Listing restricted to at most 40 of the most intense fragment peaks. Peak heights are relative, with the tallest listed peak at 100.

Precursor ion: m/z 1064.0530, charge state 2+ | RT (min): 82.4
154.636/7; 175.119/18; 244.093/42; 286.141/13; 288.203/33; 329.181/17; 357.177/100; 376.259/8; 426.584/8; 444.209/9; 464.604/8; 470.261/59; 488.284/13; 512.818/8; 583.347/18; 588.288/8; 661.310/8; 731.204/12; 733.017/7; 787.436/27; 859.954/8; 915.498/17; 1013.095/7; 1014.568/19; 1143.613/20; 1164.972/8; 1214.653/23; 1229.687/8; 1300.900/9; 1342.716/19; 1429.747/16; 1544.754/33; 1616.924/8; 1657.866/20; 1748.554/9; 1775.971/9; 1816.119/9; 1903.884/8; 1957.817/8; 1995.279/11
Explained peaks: y1 = 175.119, y2 = 288.203, y4 = 488.284, y7 = 787.436, y8 = 915.498, y9 = 1014.568, y10 = 1143.613, y11 = 1214.653, y12 = 1342.716, y13 = 1429.747, y14 = 1544.754, y15 = 1657.866, b2 = 244.093, b3 = 357.177, b4 = 470.261, b5 = 583.347, a3 = 329.181, internal LDSQ = 444.209
Candidate peptides: {"[Carbamyl]-AELLLDSQAEVQGLEAEIR": 0.99}
Molecular formula: C90H151N25O34
Explained intensity: 73%
Backbone bonds with an ion: 14 of 18
From protein: Coiled-coil domain-containing protein 88B (CCDC88B, A6NC98)
Position in protein: 278-296
Organism: Homo sapiens
Observed mass: 2126.091 Da
Order not shown by the fragments: A1-E2, G13-E15, A16-E17

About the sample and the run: Species of origin: Homo sapiens. Recorded for this sample: clinical group: histologically normal; time: adult; material: monocytes; extract: basic reversed-phase peptide fractionation; method: basic reversed-phase fractionation, LTQ Orbitrap Elite; fraction: 16. The digestion used trypsin. Ion dissociation was performed by HCD.